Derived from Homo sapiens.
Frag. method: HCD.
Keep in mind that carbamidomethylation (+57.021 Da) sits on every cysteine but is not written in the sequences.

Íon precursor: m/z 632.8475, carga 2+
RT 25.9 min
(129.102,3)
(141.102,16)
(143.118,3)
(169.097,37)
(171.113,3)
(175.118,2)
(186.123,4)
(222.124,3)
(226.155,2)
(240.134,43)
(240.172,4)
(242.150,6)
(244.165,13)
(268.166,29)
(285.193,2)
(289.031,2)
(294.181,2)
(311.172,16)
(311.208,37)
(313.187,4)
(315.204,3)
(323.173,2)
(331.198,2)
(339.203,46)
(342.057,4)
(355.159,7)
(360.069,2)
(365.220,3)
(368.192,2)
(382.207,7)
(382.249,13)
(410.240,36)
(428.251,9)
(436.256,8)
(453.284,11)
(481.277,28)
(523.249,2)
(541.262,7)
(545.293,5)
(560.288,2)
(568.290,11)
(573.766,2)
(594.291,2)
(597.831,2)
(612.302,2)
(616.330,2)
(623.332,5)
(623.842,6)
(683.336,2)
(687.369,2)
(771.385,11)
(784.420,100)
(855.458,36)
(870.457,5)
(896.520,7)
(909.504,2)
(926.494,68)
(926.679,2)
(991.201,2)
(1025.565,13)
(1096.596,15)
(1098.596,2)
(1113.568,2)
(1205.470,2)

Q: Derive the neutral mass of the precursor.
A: 1263.680 Da; that is (m/z − 1.00728) times 2.

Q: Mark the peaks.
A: y(2) +PK (244.165), y(3) +A (315.204), y(5) +TE (545.293), y(6) +A (616.330), y(7) +A (687.369), y(8) +P (784.420), y(9) +A (855.458), y(10) +A (926.494), y(11) +V (1025.565), y(12) +A (1096.596), b(2) +AP (169.097), b(3) +A (240.134), b(4) +V (339.203), b(5) +A (410.240), b(6) +A (481.277), y(1)-H2O (129.102), y(2)-H2O (226.155), b(3)-H2O (222.124), a(2) (141.102), a(4) (311.208), a(6) (453.284), precursor-H2O 2+ (623.842), int(AV-CO) (143.118), int(AV) (171.113), int(AVA) (242.150), int(PAV) (268.166), int(AAPA) (311.172), int(AVAA) (313.187), int(PAATEA) (541.262)

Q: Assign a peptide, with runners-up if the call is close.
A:
#1 APAVAAPAATEAPK (0.99)

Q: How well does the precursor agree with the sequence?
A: theoretical_mz=632.8484; error=-1.5 ppm.